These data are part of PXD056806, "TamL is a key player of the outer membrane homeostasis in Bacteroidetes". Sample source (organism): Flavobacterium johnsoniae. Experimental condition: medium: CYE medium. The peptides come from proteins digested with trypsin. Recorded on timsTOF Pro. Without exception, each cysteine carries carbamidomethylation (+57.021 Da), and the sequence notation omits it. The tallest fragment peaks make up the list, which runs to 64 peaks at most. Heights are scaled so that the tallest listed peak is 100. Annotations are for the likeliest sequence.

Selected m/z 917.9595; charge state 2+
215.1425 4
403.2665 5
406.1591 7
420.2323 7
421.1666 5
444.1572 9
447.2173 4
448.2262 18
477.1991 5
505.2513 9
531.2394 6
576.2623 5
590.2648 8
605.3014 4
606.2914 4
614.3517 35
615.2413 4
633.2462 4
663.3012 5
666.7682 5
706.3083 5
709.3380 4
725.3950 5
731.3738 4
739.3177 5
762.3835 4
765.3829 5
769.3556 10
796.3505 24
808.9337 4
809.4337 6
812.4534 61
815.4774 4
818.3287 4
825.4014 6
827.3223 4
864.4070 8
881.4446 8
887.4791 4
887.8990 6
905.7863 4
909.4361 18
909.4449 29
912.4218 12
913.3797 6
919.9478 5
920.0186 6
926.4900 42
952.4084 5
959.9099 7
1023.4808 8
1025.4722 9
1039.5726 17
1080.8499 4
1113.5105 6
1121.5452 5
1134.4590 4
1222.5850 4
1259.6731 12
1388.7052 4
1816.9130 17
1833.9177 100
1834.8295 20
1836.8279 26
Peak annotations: y5 (614.3517), y7 +PT (812.4534), y8 +N (926.4900), y9 +L (1039.5726), y11 +GY (1259.6731), y12 +E (1388.7052), b4 (447.2173), b5 +E (576.2623), b7 +GY (796.3505), b8 +L (909.4361), b9 +N (1023.4808), a8 (881.4446), prec-NH3^2 (909.4449), FEE internal (406.1591)
Sequence: AVFEEGYLNPTPIQEK, 0.90
Calculated mass: 1833.9149 Da; Precursor error: -5.7 ppm; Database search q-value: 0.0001; Neutral mass: 1833.904 Da